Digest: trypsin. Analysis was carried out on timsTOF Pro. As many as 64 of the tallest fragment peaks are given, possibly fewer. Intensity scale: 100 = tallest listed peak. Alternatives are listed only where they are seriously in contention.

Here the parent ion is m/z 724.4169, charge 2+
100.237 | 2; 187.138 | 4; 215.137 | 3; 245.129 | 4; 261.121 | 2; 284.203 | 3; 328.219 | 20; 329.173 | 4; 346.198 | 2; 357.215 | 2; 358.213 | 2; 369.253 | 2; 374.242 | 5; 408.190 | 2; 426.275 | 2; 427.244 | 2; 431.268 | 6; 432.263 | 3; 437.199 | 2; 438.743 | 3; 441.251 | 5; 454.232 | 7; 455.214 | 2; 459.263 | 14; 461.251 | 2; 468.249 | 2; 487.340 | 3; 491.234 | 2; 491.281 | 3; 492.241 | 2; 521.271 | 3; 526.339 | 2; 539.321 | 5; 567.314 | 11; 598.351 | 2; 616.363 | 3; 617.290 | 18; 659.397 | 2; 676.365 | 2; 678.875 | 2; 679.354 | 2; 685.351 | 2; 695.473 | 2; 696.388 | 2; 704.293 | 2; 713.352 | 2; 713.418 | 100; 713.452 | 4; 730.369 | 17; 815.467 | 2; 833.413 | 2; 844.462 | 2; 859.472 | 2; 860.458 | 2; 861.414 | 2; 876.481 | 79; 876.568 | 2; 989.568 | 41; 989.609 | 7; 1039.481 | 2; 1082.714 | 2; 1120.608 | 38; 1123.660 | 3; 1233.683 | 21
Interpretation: TILMIYPELNIK
Posterior probability: 99%
Modifications: none | Monoisotopic mass: 1446.8156 Da | Precursor mass error: +2.5 ppm | Intensity explained: 73% | Cleavages seen: 7 of 11 | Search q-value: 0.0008 | Observed mass: 1446.819 Da | Residues whose order the peaks leave open: T1-I2, E8-L9, N10-K12
Interpreted peaks: [(215.14, "b2"), (261.12, "internal-YP"), (328.22, "b3"), (357.22, "y6(2+)"), (358.21, "internal-ILM"), (374.24, "y3"), (431.27, "a4"), (438.74, "y7(2+)"), (441.25, "b4-18"), (454.23, "internal-PELN"), (459.26, "b4"), (567.31, "internal-PELNI"), (598.35, "y5-18"), (616.36, "y5"), (696.39, "y6-17"), (713.42, "y6"), (859.47, "y7-17"), (876.48, "y7"), (989.57, "y8"), (1120.61, "y9"), (1233.68, "y10")]